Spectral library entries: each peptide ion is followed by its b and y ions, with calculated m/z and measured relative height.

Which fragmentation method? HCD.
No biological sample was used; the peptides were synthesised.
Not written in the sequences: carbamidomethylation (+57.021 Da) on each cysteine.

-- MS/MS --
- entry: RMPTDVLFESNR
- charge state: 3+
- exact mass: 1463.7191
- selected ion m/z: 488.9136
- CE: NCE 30
n|Peak m/z|Relative intensity|assignment
1|175.119|6|y1
2|288.149|4|b2
3|289.162|3|y2
4|301.142|1|b5²⁺
5|326.656|6|y5²⁺
6|350.676|2|b6²⁺
7|376.194|35|y3
8|383.198|2|y6²⁺
9|407.218|1|b7²⁺
10|432.732|1|y7²⁺
11|486.249|2|b4
12|505.237|50|y4
13|601.276|99|b5
14|652.305|100|y5
15|700.345|75|b6
16|765.389|20|y6
17|813.429|29|b7
18|864.457|2|y7
19|960.497|1|b8

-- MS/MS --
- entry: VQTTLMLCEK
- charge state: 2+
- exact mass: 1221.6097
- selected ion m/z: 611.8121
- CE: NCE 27
n|Peak m/z|Relative intensity|assignment
1|147.113|5|y1
2|228.134|51|b2
3|276.155|2|y2
4|329.182|8|b3
5|397.201|1|y6²⁺
6|430.230|1|b4
7|436.186|13|y3
8|447.725|1|y7²⁺
9|498.249|1|y8²⁺
10|543.314|2|b5
11|549.270|14|y4
12|562.278|5|y9²⁺
13|674.354|1|b6
14|680.311|23|y5
15|793.395|15|y6
16|894.442|25|y7
17|995.490|100|y8
18|1123.549|3|y9

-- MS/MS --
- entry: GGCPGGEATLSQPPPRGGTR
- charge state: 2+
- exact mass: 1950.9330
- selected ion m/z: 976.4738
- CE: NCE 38
n|Peak m/z|Relative intensity|assignment
1|175.119|47|y1
2|275.081|40|b3
3|333.188|8|y3
4|390.210|41|y4
5|486.177|6|b6
6|583.325|16|y11²⁺
7|615.219|23|b7
8|633.849|7|y12²⁺
9|643.363|5|y6
10|669.368|83|y13²⁺
11|686.256|15|b8
12|740.416|9|y7
13|762.400|8|y15²⁺
14|787.304|9|b9
15|837.469|100|y8
16|839.437|99|y17²⁺
17|919.452|21|y18²⁺
18|947.963|9|y19²⁺
19|1052.560|9|y10
20|1165.644|6|y11
21|1337.728|6|y13

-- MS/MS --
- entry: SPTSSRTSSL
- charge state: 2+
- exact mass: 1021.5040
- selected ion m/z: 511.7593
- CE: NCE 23
n|Peak m/z|Relative intensity|assignment
1|132.102|11|y1
2|185.092|54|b2
3|219.134|17|y2
4|286.140|15|b3
5|306.166|5|y3
6|373.172|12|b4
7|402.696|9|b8²⁺
8|419.717|42|y8²⁺
9|446.212|35|b9²⁺
10|468.243|100|y9²⁺
11|563.315|5|y5
12|616.305|9|b6
13|650.347|50|y6
14|717.353|7|b7
15|737.379|71|y7
16|804.385|25|b8
17|838.427|100|y8
18|891.417|22|b9

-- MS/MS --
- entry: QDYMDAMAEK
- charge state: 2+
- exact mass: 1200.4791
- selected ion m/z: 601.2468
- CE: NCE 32
n|Peak m/z|Relative intensity|assignment
1|147.113|36|y1
2|244.093|29|b2
3|276.155|31|y2
4|347.193|49|y3
5|398.172|3|y7²⁺
6|407.156|12|b3
7|478.233|31|y4
8|479.704|2|y8²⁺
9|537.218|2|y9²⁺
10|549.270|54|y5
11|664.297|100|y6
12|724.261|1|b6
13|795.338|55|y7
14|958.401|30|y8
15|1055.381|2|b9
16|1073.428|12|y9

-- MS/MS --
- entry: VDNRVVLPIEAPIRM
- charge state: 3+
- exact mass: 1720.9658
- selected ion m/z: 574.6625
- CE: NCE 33
n|Peak m/z|Relative intensity|assignment
1|150.058|2|y1
2|215.103|1|b2
3|258.652|18|y4²⁺
4|292.661|5|b5²⁺
5|294.170|2|y5²⁺
6|306.159|5|y2
7|342.195|6|b6²⁺
8|398.737|8|b7²⁺
9|419.243|4|y3
10|447.264|32|b8²⁺
11|463.760|28|y8²⁺
12|485.247|7|b4
13|503.806|3|b9²⁺
14|516.296|58|y4
15|520.302|2|y9²⁺
16|568.327|3|b10²⁺
17|584.315|18|b5
18|587.333|55|y5
19|603.846|1|b11²⁺
20|683.383|47|b6
21|716.376|98|y6
22|754.443|3|y13²⁺
23|796.468|100|b7
24|811.956|2|y14²⁺
25|829.460|25|y7
26|893.520|1|b8
27|926.513|40|y8
28|1006.604|8|b9
29|1039.597|1|y9
30|1135.647|4|b10
31|1206.684|1|b11

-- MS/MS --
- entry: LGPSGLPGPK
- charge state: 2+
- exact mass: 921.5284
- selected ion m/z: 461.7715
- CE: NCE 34
n|Peak m/z|Relative intensity|assignment
1|147.113|40|y1
2|171.113|21|b2
3|244.166|12|y2
4|268.166|5|b3
5|301.187|9|y3
6|355.198|5|b4
7|376.719|100|y8²⁺
8|398.240|62|y4
9|405.229|6|y9²⁺
10|568.345|27|y6
11|655.377|78|y7
12|752.430|21|y8
13|809.452|35|y9

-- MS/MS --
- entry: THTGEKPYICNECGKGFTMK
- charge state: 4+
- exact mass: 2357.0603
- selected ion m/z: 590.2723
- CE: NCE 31
n|Peak m/z|Relative intensity|assignment
1|147.113|44|y1
2|239.114|100|b2
3|278.153|10|y2
4|340.162|14|b3
5|464.723|10|y8²⁺
6|568.923|29|y14³⁺
7|583.291|24|y5
8|586.265|58|y10²⁺
9|651.301|11|b11²⁺
10|654.321|14|b6
11|666.281|20|y11²⁺
12|673.643|16|y17³⁺
13|707.325|58|y18³⁺
14|722.823|28|y12²⁺
15|768.407|20|y7
16|804.354|14|y13²⁺
17|852.881|38|y14²⁺
18|928.438|26|y8
19|1171.523|10|y10
20|1331.554|7|y11

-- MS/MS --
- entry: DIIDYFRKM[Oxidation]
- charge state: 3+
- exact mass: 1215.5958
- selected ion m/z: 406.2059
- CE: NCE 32
n|Peak m/z|Relative intensity|assignment
1|166.053|44|y1
2|229.118|34|b2
3|299.163|18|y4²⁺
4|380.694|69|y5²⁺
5|438.208|98|y6²⁺
6|494.750|25|y7²⁺
7|597.318|71|y4
8|760.381|71|y5
9|875.408|100|y6

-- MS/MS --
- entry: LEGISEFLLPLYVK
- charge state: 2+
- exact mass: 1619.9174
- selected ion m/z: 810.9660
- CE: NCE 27
n|Peak m/z|Relative intensity|assignment
1|243.134|47|b2
2|300.155|67|b3
3|409.245|9|y3
4|619.381|85|y5
5|732.465|42|y6
6|845.549|24|y7
7|992.618|37|y8
8|1121.661|7|y9
9|1208.693|100|y10
10|1378.798|37|y12

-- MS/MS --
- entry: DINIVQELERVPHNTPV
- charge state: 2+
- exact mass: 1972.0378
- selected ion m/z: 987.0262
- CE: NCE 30
n|Peak m/z|Relative intensity|assignment
1|215.139|32|y2
2|229.118|12|b2
3|316.187|8|y3
4|343.161|69|b3
5|430.230|1|y4
6|456.245|42|b4
7|555.314|13|b5
8|567.289|8|y5
9|605.825|6|b10²⁺
10|655.359|1|b11²⁺
11|664.341|70|y6
12|683.372|3|b6
13|709.873|5|y12²⁺
14|759.407|5|y13²⁺
15|763.410|9|y7
16|772.415|28|b13²⁺
17|812.415|8|b7
18|815.949|8|y14²⁺
19|829.436|61|b14²⁺
20|872.971|10|y15²⁺
21|879.960|100|b15²⁺
22|919.511|15|y8
23|925.499|4|b8
24|928.487|4|b16²⁺
25|929.513|6|y16²⁺
26|1048.553|9|y9
27|1054.542|3|b9
28|1161.637|10|y10
29|1210.643|17|b10
30|1290.680|9|y11
31|1309.711|55|b11
32|1418.739|10|y12
33|1517.807|6|y13

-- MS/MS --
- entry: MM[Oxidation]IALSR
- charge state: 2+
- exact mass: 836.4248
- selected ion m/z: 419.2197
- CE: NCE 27
n|Peak m/z|Relative intensity|assignment
1|175.119|4|y1
2|262.151|5|y2
3|279.083|32|b2
4|353.699|9|y6²⁺
5|375.235|12|y3
6|392.167|6|b3
7|446.272|46|y4
8|463.204|2|b4
9|559.356|100|y5
10|706.392|19|y6